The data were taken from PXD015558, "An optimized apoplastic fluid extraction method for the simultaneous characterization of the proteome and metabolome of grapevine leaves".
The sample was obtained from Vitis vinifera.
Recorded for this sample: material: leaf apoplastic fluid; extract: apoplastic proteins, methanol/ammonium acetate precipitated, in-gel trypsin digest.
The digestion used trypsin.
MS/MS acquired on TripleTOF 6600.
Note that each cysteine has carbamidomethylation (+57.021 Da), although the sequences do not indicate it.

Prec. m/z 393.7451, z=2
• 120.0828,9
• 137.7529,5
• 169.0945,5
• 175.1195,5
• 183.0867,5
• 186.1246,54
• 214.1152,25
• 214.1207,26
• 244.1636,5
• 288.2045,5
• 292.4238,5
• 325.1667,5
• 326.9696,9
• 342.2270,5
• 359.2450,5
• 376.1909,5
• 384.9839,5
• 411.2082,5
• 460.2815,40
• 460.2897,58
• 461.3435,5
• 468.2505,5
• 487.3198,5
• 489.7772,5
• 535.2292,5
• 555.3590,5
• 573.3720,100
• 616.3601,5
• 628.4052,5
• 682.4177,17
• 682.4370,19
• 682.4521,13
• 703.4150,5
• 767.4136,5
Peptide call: NVLTALR, probability 0.99
Modifications: none
Elemental formula: C34H63N11O10
Monoisotopic mass: 785.4759 Da
Bonds covered: 5 of 6
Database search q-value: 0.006
Observed mass: 785.476 Da
Order taken from the database: N1-V2
Assigned peaks: y1 +R at 175.12, y2 +L at 288.20, y3 +A at 359.25, y4 +T at 460.29, y5 +L at 573.37, b2 +NV at 214.12, y5-18 at 555.36, a2 at 186.12